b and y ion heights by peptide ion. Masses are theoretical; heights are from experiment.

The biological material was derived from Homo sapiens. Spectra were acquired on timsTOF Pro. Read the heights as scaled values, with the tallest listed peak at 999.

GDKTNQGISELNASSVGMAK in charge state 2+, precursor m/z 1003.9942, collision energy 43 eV
301.151 : 516 <b3+>
402.198 : 633 <b4+>
406.212 : 400 <y4+>
505.280 : 216 <y5+>
516.241 : 716 <b5+>
592.312 : 433 <y6+>
644.300 : 899 <b6+>
679.344 : 999 <y7+>
750.381 : 166 <y8+>
864.424 : 932 <y9+>
977.508 : 416 <y10+>
1030.480 : 166 <b10+>
1193.583 : 216 <y12+>
1415.676 : 816 <b14+>

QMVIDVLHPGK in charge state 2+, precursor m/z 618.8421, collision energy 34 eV
260.106 : 348 <b2+>
301.187 : 796 <y3+>
359.175 : 333 <b3+>
438.246 : 941 <y4+>
551.330 : 608 <y5+>
587.286 : 999 <b5+>
650.398 : 391 <y6+>
686.354 : 304 <b6+>
765.425 : 304 <y7+>
878.509 : 159 <y8+>
977.578 : 348 <y9+>

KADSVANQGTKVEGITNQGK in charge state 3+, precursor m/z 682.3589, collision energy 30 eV
315.166 : 275 <b3+>
332.193 : 422 <y3+>
407.706 : 495 <b8++>
501.267 : 449 <b5+>
537.301 : 422 <y10++>
547.283 : 385 <y5+>
550.788 : 486 <b11++>
572.304 : 486 <b6+>
587.825 : 458 <y11++>
600.323 : 486 <b12++>
616.336 : 422 <y12++>
660.367 : 257 <y6+>
686.347 : 302 <b7+>
717.389 : 229 <y7+>
772.905 : 513 <y15++>
814.405 : 678 <b8+>
846.432 : 999 <y8+>
865.955 : 229 <y17++>
871.427 : 486 <b9+>
921.471 : 861 <b18++>
923.469 : 211 <y18++>
945.500 : 220 <y9+>
949.982 : 321 <b19++>
958.987 : 715 <y19++>
1100.569 : 110 <b11+>
1231.664 : 110 <y12+>

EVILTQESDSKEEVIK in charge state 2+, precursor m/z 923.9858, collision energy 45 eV
229.118 : 562 <b2+>
260.197 : 541 <y2+>
342.202 : 999 <b3+>
359.265 : 302 <y3+>
455.286 : 229 <b4+>
488.308 : 229 <y4+>
556.334 : 385 <b5+>
684.393 : 270 <b6+>
745.445 : 520 <y6+>
813.435 : 291 <b7+>
832.477 : 666 <y7+>
947.504 : 458 <y8+>
1034.536 : 749 <y9+>
1163.579 : 229 <y10+>
1230.621 : 104 <b11+>
1291.638 : 458 <y11+>
1359.664 : 250 <b12+>
1392.685 : 239 <y12+>
1505.769 : 260 <y13+>
1587.775 : 104 <b14+>
1700.859 : 239 <b15+>

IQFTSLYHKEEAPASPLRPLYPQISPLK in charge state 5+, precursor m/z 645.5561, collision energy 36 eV
242.150 : 450 <b2+>
357.250 : 73 <y3+>
391.742 : 404 <y7++>
444.282 : 708 <y4+>
557.366 : 999 <y5+>
624.325 : 218 <b10++>
685.424 : 73 <y6+>
761.461 : 172 <y13++>
782.477 : 93 <y7+>
804.977 : 73 <y14++>
840.496 : 79 <y15++>
889.022 : 258 <y16++>
1053.583 : 265 <y19++>

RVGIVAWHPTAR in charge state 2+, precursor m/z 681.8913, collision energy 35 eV
313.198 : 820 <b3+>
426.282 : 999 <b4+>
444.257 : 775 <y4+>
581.315 : 343 <y5+>
596.388 : 790 <b6+>
767.395 : 805 <y6+>
782.467 : 358 <b7+>
838.432 : 805 <y7+>
919.526 : 164 <b8+>
937.500 : 358 <y8+>
1107.606 : 641 <y10+>
1188.664 : 328 <b11+>
1206.674 : 164 <y11+>

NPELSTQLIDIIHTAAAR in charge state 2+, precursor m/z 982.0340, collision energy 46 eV
212.103 : 706 <b2+>
317.193 : 190 <y3+>
341.146 : 452 <b3+>
388.230 : 246 <y4+>
454.230 : 484 <b4+>
489.278 : 674 <y5+>
541.262 : 111 <b5+>
626.337 : 999 <y6+>
642.309 : 278 <b6+>
739.421 : 238 <y7+>
770.368 : 436 <b7+>
852.505 : 317 <y8+>
883.452 : 563 <b8+>
967.532 : 484 <y9+>
996.536 : 373 <b9+>
1080.616 : 404 <y10+>
1111.563 : 380 <b10+>
1193.700 : 87 <y11+>
1224.647 : 301 <b11+>
1321.759 : 238 <y12+>
1337.731 : 182 <b12+>
1422.806 : 79 <y13+>
1509.838 : 182 <y14+>

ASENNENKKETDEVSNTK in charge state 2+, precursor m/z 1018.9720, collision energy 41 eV
248.160 : 863 <y2+>
362.203 : 999 <y3+>
449.235 : 440 <y4+>
677.346 : 745 <y6+>
792.373 : 643 <y7+>
887.385 : 186 <b8+>
893.421 : 762 <y8+>

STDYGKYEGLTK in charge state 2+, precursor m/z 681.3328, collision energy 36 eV
248.160 : 670 <y2+>
304.114 : 721 <b3+>
361.245 : 493 <y3+>
418.266 : 734 <y4+>
467.177 : 443 <b4+>
547.309 : 619 <y5+>
652.294 : 329 <b6+>
710.372 : 999 <y6+>
815.357 : 569 <b7+>
838.467 : 126 <y7+>
895.488 : 809 <y8+>
944.400 : 531 <b8+>
1001.421 : 316 <b9+>
1058.552 : 291 <y9+>
1114.505 : 519 <b10+>
1173.579 : 392 <y10+>
1215.553 : 278 <b11+>